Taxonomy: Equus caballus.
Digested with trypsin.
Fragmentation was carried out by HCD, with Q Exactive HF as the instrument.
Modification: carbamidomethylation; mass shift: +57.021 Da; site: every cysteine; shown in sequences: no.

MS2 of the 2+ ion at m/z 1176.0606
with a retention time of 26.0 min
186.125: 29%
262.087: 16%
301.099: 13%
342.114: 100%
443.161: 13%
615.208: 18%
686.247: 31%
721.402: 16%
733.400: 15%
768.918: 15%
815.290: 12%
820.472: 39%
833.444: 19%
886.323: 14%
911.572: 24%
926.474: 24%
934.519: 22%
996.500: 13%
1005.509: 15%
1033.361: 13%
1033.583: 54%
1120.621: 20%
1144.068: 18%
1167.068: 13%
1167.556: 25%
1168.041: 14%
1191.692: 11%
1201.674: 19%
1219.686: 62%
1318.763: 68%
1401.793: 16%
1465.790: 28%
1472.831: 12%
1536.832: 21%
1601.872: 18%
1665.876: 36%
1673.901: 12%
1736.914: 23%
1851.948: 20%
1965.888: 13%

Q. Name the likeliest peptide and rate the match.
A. LSGKPTHVNVSVVM[+15.9949]AEADGTCY
Posterior probability: 99%
Next best: none

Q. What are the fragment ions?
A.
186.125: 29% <internal-GK>
262.087: 16% <internal-TC>
301.099: 13% <unassigned>
342.114: 100% <y2>
443.161: 13% <y3>
615.208: 18% <y5>
686.247: 31% <y6>
721.402: 16% <b7>
733.400: 15% <b14²⁺>
768.918: 15% <b15²⁺>
815.290: 12% <y7>
820.472: 39% <b8>
833.444: 19% <b16²⁺>
886.323: 14% <y8>
911.572: 24% <unassigned>
926.474: 24% <b18²⁺>
934.519: 22% <b9>
996.500: 13% <b20-H2O²⁺>
1005.509: 15% <b20²⁺>
1033.361: 13% <y9>
1033.583: 54% <b10>
1120.621: 20% <b11>
1144.068: 18% <precursor-CH4SO²⁺>
1167.068: 13% <precursor-H2O²⁺>
1167.556: 25% <precursor-NH3²⁺>
1168.041: 14% <unassigned>
1191.692: 11% <a12>
1201.674: 19% <b12-H2O>
1219.686: 62% <b12>
1318.763: 68% <b13>
1401.793: 16% <b14-CH4SO>
1465.790: 28% <b14>
1472.831: 12% <b15-CH4SO>
1536.832: 21% <b15>
1601.872: 18% <b16-CH4SO>
1665.876: 36% <b16>
1673.901: 12% <unassigned>
1736.914: 23% <b17>
1851.948: 20% <b18>
1965.888: 13% <y18>

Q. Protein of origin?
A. Ig-like domain-containing protein (A0A9L0SDG9), residues 364 to 385 (other genes whose proteins hold it: 7).